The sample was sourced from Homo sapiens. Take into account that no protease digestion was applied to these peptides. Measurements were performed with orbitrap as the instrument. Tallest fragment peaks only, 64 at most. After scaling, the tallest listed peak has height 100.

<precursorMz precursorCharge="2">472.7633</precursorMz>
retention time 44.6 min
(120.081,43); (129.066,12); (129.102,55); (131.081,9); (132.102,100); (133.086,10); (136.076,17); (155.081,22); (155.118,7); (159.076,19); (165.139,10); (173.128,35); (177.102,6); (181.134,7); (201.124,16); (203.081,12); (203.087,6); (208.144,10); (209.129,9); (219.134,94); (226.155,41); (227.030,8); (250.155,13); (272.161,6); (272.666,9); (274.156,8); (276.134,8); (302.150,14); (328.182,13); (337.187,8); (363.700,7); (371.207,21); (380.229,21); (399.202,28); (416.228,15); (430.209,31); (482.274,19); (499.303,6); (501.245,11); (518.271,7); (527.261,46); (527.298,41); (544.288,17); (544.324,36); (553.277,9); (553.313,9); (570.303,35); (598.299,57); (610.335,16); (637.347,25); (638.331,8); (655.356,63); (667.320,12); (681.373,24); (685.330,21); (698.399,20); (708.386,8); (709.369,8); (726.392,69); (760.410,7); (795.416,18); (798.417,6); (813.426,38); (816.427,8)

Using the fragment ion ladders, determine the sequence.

Given a precursor m/z of 472.7633 and a charge of 2+, the neutral mass equals 943.512 Da.

Here is the y series, read from the C-terminus and starting from water plus a proton (19.018):
y1 132.102: +113.084 = L/I
y2 219.134: +87.032 = S
y? 816.427: +597.293 = residues not identified by this step
Last y -> MH+ (whole peptide): 128.09 = K

b-ion series, N-terminus onward, starting at 1.007 (a proton):
b2 226.155: +225.148 = tentatively K + P, order unknown
b4 380.229: +154.074 = tentatively G + P, order unknown
b5 527.298: +147.069 = F
b6 655.356: +128.058 = Q
b7 726.392: +71.036 = A
b8 813.426: +87.034 = S
Taking water and the last b ion from MH+ leaves 113.08 = L/I

Given the precursor mass, the b ion at 226.155 and the y ion at 816.427 break bonds that are 97.06 apart: P

Partial sequence: KP{154.074}FQASL. Mass does not tell L from I, so L stands for either.

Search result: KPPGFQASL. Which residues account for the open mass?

PG accounts for the 154.074 gap (calc. 154.074).
Total: 943.513 Da calculated, 943.512 Da from the precursor.

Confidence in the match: firm, 99%
Peak identities:
ion	m/z
imm. F	120.081
int(AS-CO)	131.081
y1	132.102
int(PG)	155.081
int(AS)	159.076
y2-H2O	201.124
b2-H2O	208.144
b2-NH3	209.129
y2	219.134
b2	226.155
y3-H2O	272.161
int(FQ)	276.134
int(PGF)	302.150
b6++	328.182
b7++	363.700
b4	380.229
int(PPGF)	399.202
int(PGFQ)	430.209
a5	499.303
int(PGFQA)	501.245
int(PPGFQ)	527.261
b5	527.298
int(PPGFQA)	598.299
b6-H2O	637.347
b6-NH3	638.331
b6	655.356
a7	698.399
b7-H2O	708.386
b7-NH3	709.369
b7	726.392
b8-H2O	795.416
y8-H2O	798.417
b8	813.426
y8	816.427